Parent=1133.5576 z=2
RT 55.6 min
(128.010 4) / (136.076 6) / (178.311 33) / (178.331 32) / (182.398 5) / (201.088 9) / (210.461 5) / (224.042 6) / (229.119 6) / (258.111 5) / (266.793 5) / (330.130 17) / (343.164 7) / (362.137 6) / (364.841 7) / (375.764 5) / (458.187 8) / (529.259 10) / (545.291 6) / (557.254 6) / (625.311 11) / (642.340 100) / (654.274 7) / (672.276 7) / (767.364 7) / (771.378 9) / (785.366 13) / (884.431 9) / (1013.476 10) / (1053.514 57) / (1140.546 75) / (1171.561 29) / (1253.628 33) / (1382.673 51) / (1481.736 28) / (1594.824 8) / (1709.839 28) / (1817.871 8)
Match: AEEAGVDLVEISPNAEPPVC(+71.04)R [secure]
Modified residues: propionamide on C20 | Formula: C96H156N26O35S | Mass error: +2.6 ppm | Matched intensity: 76% | Backbone bonds with an ion: 13 of 20 | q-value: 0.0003 | Order taken from the database: A1-E2, A4-G5, P13-A15, P18-R21
Ions assigned:
(128.010 4) [unknown] / (136.076 6) [unknown] / (178.311 33) [unknown] / (178.331 32) [unknown] / (182.398 5) [unknown] / (201.088 9) [b2] / (210.461 5) [unknown] / (224.042 6) [unknown] / (229.119 6) [internal DL] / (258.111 5) [unknown] / (266.793 5) [unknown] / (330.130 17) [b3] / (343.164 7) [unknown] / (362.137 6) [unknown] / (364.841 7) [unknown] / (375.764 5) [unknown] / (458.187 8) [b5] / (529.259 10) [a6] / (545.291 6) [y4] / (557.254 6) [b6] / (625.311 11) [y5-NH3] / (642.340 100) [y5] / (654.274 7) [b7-H2O] / (672.276 7) [b7] / (767.364 7) [b8-H2O] / (771.378 9) [y6] / (785.366 13) [b8] / (884.431 9) [b9] / (1013.476 10) [b10] / (1053.514 57) [y9] / (1140.546 75) [y10] / (1171.561 29) [unknown] / (1253.628 33) [y11] / (1382.673 51) [y12] / (1481.736 28) [y13] / (1594.824 8) [y14] / (1709.839 28) [y15] / (1817.871 8) [unknown]

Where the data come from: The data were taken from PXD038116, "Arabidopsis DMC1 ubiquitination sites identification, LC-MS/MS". The sample: organism: Arabidopsis thaliana; material: recombinant DMC1 protein purified from Escherichia coli; treatment: in vitro ubiquitination assay. Protease: trypsin. The mass spectrometer was Orbitrap Fusion Lumos.